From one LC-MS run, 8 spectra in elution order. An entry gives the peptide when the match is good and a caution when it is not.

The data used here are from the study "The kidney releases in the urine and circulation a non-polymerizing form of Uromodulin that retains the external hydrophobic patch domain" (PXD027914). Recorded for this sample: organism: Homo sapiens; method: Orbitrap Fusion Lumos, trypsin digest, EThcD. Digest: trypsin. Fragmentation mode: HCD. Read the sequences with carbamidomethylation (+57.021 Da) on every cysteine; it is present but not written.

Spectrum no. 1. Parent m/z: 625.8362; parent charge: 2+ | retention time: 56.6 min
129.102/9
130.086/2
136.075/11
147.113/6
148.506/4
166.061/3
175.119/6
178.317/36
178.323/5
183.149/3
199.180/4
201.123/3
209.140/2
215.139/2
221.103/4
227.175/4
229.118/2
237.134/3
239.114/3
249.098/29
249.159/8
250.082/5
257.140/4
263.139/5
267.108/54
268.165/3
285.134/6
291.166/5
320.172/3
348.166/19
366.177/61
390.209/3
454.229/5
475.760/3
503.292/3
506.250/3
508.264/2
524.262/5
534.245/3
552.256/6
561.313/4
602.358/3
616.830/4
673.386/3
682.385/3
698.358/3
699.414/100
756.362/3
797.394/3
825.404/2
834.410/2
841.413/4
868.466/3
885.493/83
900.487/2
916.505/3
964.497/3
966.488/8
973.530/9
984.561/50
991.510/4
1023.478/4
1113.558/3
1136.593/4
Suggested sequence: EHVWPVLSAGR
How sure: very strong, 99%
Peak labels: y1 at 175.119; y4 at 390.209; y5 at 503.292; y6 at 602.358; y7 at 699.414; y8 at 885.493; y9 at 984.561; y10++ at 561.313; b2 at 267.108; b3 at 366.177; b4 at 552.256; y7-NH3 at 682.385; y8-NH3 at 868.466; b2-H2O at 249.098; b3-H2O at 348.166; b4-H2O at 534.245; a2 at 239.114; a4 at 524.262; precursor-H2O++ at 616.830; LS internal at 201.123; HV-CO internal at 209.140; HV internal at 237.134

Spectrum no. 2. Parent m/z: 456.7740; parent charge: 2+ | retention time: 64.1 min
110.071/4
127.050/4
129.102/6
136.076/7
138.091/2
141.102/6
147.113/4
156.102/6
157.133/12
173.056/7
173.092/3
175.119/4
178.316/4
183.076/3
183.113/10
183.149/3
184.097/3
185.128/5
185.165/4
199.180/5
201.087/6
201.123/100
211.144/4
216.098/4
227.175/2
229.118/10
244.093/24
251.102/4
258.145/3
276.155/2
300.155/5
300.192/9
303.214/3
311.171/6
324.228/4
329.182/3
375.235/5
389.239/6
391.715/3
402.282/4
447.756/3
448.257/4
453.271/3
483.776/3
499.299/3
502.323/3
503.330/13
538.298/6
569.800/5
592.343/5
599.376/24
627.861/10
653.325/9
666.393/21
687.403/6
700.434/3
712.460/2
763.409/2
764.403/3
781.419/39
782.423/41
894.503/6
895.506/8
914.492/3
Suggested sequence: EAIPLLEK
How sure: moderate, 70%
Alternative assignments: EALPLLEK, very weak, 20%
I/L variants: identical fragment masses.
Peak labels (first sequence): y1 at 147.113; y2 at 276.155; y3 at 389.239; y4 at 502.323; y5 at 599.376; y5++ at 300.192; y6 at 712.460; b2 at 201.087; y1-H2O at 129.102; y2-H2O at 258.145; b2-H2O at 183.076; a2 at 173.092; precursor-NH3++ at 448.257
Probable co-eluting peptide: DLGDAIDYTVRK (3+, m/z 455.91): b2 at 229.118; y2 at 303.214; y3 at 402.282; y4 at 503.330; y5 at 666.393; y6 at 781.419; y7 at 894.503

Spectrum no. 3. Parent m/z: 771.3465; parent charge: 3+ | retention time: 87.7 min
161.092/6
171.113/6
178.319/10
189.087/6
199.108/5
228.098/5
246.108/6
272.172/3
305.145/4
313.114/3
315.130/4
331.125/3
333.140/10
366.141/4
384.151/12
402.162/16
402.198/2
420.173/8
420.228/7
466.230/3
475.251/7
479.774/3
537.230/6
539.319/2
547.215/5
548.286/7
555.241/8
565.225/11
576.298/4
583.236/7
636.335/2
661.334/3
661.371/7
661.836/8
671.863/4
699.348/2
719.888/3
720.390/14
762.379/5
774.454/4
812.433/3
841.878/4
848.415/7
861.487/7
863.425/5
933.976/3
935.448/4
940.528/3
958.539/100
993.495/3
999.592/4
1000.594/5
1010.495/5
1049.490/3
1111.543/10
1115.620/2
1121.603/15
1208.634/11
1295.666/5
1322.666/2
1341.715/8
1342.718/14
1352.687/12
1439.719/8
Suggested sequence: GGSSNINPQNM(ox)FNSPDGLGFDK
How sure: strong, 90%
Peak labels: y4 at 466.230; y6 at 636.335; y8 at 848.415; y9 at 935.448; y10 at 1049.490; y15++ at 841.878

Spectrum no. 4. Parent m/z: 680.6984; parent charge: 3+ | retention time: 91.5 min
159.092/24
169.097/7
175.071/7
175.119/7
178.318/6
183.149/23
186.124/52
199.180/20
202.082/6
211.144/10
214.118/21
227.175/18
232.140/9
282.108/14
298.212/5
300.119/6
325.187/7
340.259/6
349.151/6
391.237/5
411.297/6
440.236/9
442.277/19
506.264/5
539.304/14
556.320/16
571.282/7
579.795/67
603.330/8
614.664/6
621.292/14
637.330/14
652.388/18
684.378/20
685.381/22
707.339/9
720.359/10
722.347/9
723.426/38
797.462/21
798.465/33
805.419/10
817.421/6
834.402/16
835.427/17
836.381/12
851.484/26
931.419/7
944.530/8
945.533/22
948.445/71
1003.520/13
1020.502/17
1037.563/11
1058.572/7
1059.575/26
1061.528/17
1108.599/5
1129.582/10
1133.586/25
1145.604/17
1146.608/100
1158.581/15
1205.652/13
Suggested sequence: TPHDVTALPAWQALVQHR
How sure: very strong, 99%
Peak labels: y1 at 175.119; y3 at 440.236; y4 at 539.304; y5 at 652.388; y6 at 723.426; y7 at 851.484; y8 at 1037.563; y9 at 1108.599; y10 at 1205.652; y10++ at 603.330; y16+++ at 614.664; b7 at 722.347; b8 at 835.427; b10 at 1003.520; b8-H2O at 817.421; imm W at 159.092
Probable co-eluting peptide: NVSNFLQNPLGR (2+, m/z 679.86): b2 at 214.118; y2 at 232.140; y4 at 442.277; y5 at 556.320; y6 at 684.378; y7 at 797.462; y8 at 944.530; y9 at 1058.572; y10 at 1145.604

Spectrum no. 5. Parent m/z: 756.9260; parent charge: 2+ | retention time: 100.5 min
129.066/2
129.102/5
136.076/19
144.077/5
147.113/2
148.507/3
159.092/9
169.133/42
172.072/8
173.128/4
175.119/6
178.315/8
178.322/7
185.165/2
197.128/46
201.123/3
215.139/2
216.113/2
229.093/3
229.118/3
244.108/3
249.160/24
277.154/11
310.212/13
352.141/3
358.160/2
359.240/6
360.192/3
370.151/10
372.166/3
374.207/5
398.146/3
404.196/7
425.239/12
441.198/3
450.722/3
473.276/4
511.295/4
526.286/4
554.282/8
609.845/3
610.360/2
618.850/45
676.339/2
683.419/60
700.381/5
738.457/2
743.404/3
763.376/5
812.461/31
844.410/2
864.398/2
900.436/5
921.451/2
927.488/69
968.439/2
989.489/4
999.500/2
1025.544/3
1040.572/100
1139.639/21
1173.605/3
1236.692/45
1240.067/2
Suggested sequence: LYPVIDEPQVALR
How sure: very strong, 99%
Peak labels: y1 at 175.119; y3 at 359.240; y6 at 683.419; y7 at 812.461; y9 at 1040.572; y10 at 1139.639; y11 at 1236.692; y11++ at 618.850; y12++ at 700.381; b2 at 277.154; b3 at 374.207; b4 at 473.276; b8 at 927.488; y11-H2O++ at 609.845; a2 at 249.160; PV-CO internal at 169.133; PV internal at 197.128; ID-CO internal at 201.123; ID internal at 229.118; PVI internal at 310.212; IDE internal at 358.160; YPV internal at 360.192; PVID internal at 425.239; PVIDE internal at 554.282; imm Y at 136.076

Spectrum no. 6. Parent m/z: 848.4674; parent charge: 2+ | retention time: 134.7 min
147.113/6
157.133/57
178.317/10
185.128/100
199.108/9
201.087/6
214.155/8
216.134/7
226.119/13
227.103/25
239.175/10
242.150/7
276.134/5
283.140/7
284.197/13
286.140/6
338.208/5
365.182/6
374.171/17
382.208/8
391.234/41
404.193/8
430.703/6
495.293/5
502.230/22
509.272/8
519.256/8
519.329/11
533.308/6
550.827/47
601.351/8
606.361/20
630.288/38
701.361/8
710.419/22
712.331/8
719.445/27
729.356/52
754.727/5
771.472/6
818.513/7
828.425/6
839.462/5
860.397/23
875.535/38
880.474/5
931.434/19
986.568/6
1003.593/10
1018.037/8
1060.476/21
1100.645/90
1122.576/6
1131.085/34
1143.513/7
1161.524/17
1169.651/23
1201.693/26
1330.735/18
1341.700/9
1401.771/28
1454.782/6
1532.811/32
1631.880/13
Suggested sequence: QLLGDPDSVVQGLLNK
How sure: strong, 90%
Peak labels: y1 at 147.113; y7 at 771.472; y11 at 1169.651; y13 at 1341.700; y14 at 1454.782; b2 at 242.150; b3-NH3 at 338.208; b5-H2O at 509.272; a2 at 214.155; precursor-H2O++ at 839.462
Probable co-eluting peptide: ALVPEFQQVMAETPQGVLSKPFK (3+, m/z 848.79): b2 at 185.128; b3 at 284.197; y3 at 391.234; y4 at 519.329; y5 at 606.361; y6 at 719.445; y7 at 818.513; y8 at 875.535; y9 at 1003.593; y10 at 1100.645; y11 at 1201.693; y12 at 1330.735; y13 at 1401.771; y14 at 1532.811; y15 at 1631.880

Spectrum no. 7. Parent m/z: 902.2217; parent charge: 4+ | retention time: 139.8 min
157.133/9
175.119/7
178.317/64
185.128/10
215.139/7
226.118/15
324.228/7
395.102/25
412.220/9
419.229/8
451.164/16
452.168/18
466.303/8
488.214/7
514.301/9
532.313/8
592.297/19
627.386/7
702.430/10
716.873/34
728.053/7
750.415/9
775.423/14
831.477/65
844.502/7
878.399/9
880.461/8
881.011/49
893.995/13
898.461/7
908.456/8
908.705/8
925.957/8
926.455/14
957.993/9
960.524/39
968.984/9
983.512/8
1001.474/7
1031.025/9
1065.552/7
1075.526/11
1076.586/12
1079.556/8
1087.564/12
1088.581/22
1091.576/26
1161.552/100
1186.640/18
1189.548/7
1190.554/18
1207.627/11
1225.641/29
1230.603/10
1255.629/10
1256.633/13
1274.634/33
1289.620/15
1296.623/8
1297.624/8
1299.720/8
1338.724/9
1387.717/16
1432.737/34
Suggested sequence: SPLNWDQLDNLKPQSGGPLLPQMSTLCIAAGRK
How sure: strong, 90%
Peak labels: y7 at 775.423; y10 at 1076.586; y11 at 1207.627; y13 at 1432.737; y13++ at 716.873; y21++ at 1091.576; y21+++ at 728.053; y29+++ at 1065.552; y32++++ at 880.461; b4 at 412.220; b11 at 1296.623; b17++ at 925.957; b19++ at 1031.025; b20++ at 1087.564; b23-H2O++ at 1256.633; b17++ isotope at 926.455; b11 isotope at 1297.624

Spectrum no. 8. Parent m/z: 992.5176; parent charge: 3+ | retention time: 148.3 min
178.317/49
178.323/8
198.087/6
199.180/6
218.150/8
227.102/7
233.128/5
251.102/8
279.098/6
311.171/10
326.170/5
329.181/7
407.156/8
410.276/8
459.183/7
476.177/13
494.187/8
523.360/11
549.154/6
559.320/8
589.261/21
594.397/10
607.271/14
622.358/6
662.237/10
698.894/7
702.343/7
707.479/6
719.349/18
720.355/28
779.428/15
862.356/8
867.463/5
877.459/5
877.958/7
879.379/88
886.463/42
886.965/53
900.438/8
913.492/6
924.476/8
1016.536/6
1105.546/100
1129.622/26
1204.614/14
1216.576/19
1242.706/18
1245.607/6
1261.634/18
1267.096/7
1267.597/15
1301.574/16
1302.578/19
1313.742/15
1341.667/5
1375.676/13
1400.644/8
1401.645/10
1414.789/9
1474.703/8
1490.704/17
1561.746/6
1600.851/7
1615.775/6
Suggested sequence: DYQSLLKPALLATADNGVLICCNNLAK
How sure: very strong, 99%
Peak labels: y2 at 218.150; y5 at 559.320; y6 at 719.349; y7 at 879.379; y9 at 1105.546; y10 at 1204.614; y11 at 1261.634; y12 at 1375.676; y13 at 1490.704; y14 at 1561.746; b2 at 279.098; b3 at 407.156; b4 at 494.187; b5 at 607.271; b6 at 720.355; b9 at 1016.536; b10 at 1129.622; b11 at 1242.706; b12 at 1313.742; b13 at 1414.789; b15 at 1600.851; b17++ at 886.463; y7-NH3 at 862.356; b4-H2O at 476.177; b5-H2O at 589.261; b6-H2O at 702.343; b13-H2O++ at 698.894; b17-H2O++ at 877.459; b17-NH3++ at 877.958; a2 at 251.102; QSL-H2O internal at 311.171; QSL internal at 329.181; LKPA internal at 410.276; CCNN internal at 549.154; b17++ isotope at 886.965